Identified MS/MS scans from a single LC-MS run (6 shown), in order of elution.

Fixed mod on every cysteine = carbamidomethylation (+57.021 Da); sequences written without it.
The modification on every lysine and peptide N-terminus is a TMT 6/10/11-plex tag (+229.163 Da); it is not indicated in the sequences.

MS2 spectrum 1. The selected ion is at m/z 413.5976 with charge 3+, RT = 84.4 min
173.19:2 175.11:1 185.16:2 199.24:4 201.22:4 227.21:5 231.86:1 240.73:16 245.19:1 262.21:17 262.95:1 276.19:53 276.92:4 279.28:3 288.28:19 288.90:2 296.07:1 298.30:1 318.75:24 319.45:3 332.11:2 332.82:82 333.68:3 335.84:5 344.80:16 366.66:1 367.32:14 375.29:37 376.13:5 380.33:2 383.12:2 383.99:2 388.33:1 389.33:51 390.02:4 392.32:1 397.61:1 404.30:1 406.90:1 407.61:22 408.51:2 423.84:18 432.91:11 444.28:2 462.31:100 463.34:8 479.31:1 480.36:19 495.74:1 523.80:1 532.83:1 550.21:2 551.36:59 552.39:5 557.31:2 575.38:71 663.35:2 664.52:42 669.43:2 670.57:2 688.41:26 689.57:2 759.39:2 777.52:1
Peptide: HLAILSLSR
Match probability: 99%
Could also be: nothing close
Bond coverage: 7 of 8; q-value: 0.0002; Measured neutral mass: 1237.771 Da
Peak annotations:
- 240.73: b2^2+
- 262.21: y2
- 276.19: b3^2+
- 279.28: y5-H2O^2+
- 288.28: y5^2+
- 332.82: b4^2+
- 335.84: y6-H2O^2+
- 344.80: y6^2+
- 367.32: b1
- 375.29: y3
- 376.13: y3 isotope
- 389.33: b5^2+
- 407.61: precursor-H2O^3+
- 423.84: b6-H2O^2+
- 432.91: b6^2+
- 444.28: y4-H2O
- 462.31: y4
- 463.34: y4 isotope
- 480.36: b2
- 551.36: b3
- 552.39: b3 isotope
- 575.38: y5
- 664.52: b4
- 688.41: y6
- 689.57: y6 isotope

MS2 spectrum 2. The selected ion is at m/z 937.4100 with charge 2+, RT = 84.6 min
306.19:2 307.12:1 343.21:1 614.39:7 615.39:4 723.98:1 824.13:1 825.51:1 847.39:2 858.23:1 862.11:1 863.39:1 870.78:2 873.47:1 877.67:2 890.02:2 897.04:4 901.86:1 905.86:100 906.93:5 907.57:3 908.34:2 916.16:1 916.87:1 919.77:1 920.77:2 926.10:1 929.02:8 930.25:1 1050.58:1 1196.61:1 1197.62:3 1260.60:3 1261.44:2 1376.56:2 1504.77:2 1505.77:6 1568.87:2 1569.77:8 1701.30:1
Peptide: LGVDCM(ox)ETGNMDMR
Match probability: 90%
Could also be: nothing close
Bond coverage: 3 of 13; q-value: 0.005; Measured neutral mass: 1872.805 Da
Peak annotations:
- 306.19: y2
- 614.39: b4
- 615.39: b4 isotope
- 1050.58: b7
- 1260.60: y10
- 1261.44: y10 isotope
- 1568.87: b12

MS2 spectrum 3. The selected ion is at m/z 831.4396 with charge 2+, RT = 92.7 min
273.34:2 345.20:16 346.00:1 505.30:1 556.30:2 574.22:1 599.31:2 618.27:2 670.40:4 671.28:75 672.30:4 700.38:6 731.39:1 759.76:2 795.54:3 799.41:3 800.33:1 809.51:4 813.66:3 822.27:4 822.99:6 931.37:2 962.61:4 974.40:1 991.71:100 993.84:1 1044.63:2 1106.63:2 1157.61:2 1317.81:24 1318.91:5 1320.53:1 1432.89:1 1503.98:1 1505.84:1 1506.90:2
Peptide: DPNDPYLLTGATR
Match probability: 99%
Could also be: nothing close
Bond coverage: 4 of 12; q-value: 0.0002; Measured neutral mass: 1660.865 Da
Peak annotations:
- 345.20: b1
- 505.30: y5
- 556.30: b3
- 671.28: b4
- 672.30: b4 isotope
- 822.27: precursor-H2O^2+
- 991.71: y9
- 1106.63: y10
- 1157.61: b8
- 1317.81: y12
- 1318.91: y12 isotope

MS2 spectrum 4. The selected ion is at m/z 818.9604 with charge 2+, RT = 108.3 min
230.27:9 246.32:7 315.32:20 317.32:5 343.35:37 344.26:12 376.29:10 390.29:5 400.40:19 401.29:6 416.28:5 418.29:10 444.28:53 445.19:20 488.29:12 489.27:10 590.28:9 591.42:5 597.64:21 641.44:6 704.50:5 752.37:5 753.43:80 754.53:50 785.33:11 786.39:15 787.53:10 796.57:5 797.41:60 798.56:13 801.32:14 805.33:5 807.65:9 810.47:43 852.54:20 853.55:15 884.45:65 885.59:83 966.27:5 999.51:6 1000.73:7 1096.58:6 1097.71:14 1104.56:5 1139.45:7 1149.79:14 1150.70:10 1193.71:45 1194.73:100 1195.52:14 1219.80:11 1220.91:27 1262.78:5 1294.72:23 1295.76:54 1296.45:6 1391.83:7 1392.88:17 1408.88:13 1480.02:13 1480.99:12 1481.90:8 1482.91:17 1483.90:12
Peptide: ITPPDVPAELEAR
Match probability: 99%
Could also be: nothing close
Bond coverage: 9 of 12; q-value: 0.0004; Measured neutral mass: 1635.906 Da
Peak annotations:
- 246.32: y2
- 315.32: a1
- 343.35: b1
- 416.28: a2
- 444.28: b2
- 445.19: b2 isotope
- 488.29: y4
- 597.64: y11^2+
- 753.43: b5
- 754.53: b5 isotope
- 785.33: y7
- 852.54: b6
- 884.45: y8
- 999.51: y9
- 1096.58: y10
- 1149.79: b9
- 1150.70: b9 isotope
- 1193.71: y11
- 1262.78: b10
- 1294.72: y12
- 1391.83: b11

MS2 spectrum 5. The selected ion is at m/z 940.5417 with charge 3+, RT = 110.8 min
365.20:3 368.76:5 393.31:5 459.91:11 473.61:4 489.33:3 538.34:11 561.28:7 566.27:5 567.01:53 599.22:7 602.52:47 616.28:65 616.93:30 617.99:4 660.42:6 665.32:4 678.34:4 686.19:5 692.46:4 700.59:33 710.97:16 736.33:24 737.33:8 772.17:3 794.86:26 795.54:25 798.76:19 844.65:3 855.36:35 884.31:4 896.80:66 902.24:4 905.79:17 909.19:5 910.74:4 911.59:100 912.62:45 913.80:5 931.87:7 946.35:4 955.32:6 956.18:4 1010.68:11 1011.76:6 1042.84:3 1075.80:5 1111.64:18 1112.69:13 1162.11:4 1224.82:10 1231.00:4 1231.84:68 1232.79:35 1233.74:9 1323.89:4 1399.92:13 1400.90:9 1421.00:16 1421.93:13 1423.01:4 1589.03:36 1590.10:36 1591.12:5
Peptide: LQQHPIEGVPAPVLTVPQQAQIAR
Match probability: 99%
Could also be: nothing close
Bond coverage: 10 of 23; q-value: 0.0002; Measured neutral mass: 2818.603 Da
Peak annotations:
- 368.76: b4^2+
- 538.34: b7^2+
- 567.01: b8^2+
- 616.28: b9^2+
- 700.59: b11^2+
- 710.97: y13^2+
- 794.86: y15^2+
- 798.76: b13^2+
- 844.65: y16^2+
- 855.36: b14^2+
- 896.80: b15-H2O^2+
- 905.79: b15^2+
- 911.59: y8
- 912.62: y8 isotope
- 946.35: b16-H2O^2+
- 955.32: b16^2+
- 1010.68: y9
- 1011.76: y9 isotope
- 1042.84: y20^2+
- 1075.80: b7
- 1111.64: y10
- 1112.69: y10 isotope
- 1224.82: y11
- 1231.84: b9
- 1232.79: b9 isotope
- 1323.89: y12
- 1399.92: b11
- 1400.90: b11 isotope
- 1421.00: y13
- 1421.93: y13 isotope
- 1589.03: y15
- 1590.10: y15 isotope

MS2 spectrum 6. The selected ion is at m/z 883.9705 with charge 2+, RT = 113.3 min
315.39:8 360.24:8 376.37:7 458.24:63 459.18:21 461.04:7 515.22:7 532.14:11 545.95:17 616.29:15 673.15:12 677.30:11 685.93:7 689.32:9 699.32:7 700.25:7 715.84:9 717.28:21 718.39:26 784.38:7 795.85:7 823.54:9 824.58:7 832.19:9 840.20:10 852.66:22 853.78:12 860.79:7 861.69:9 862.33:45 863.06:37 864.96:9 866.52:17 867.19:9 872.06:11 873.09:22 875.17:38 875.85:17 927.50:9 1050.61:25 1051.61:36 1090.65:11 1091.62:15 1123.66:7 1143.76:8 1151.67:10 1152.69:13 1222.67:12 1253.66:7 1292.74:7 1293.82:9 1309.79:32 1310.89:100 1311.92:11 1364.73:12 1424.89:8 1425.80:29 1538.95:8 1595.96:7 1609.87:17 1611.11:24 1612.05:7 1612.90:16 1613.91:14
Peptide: LDGTTPLYMAAATGR
Match probability: 99%
Could also be: nothing close
Bond coverage: 8 of 14; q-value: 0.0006; Measured neutral mass: 1765.926 Da
Peak annotations:
- 315.39: a1
- 458.24: b2
- 459.18: b2 isotope
- 515.22: b3
- 616.29: b4
- 677.30: y7
- 689.32: a5
- 699.32: b5-H2O
- 700.25: b5-NH3
- 717.28: b5
- 840.20: y8
- 875.17: precursor-H2O^2+
- 927.50: b7
- 1050.61: y10
- 1090.65: b8
- 1151.67: y11
- 1292.74: b10
- 1309.79: y13
- 1424.89: y14

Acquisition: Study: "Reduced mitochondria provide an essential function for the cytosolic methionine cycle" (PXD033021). The biological material was derived from Paratrimastix pyriformis. Sample conditions: material: cells; tmt channels: differential centrifugation subcellular fractions (LOPIT). The proteins underwent trypsin digestion. Spectra from Orbitrap Fusion, fragmentation method CID. MS2 resolution: low (0.5 m/z tolerance).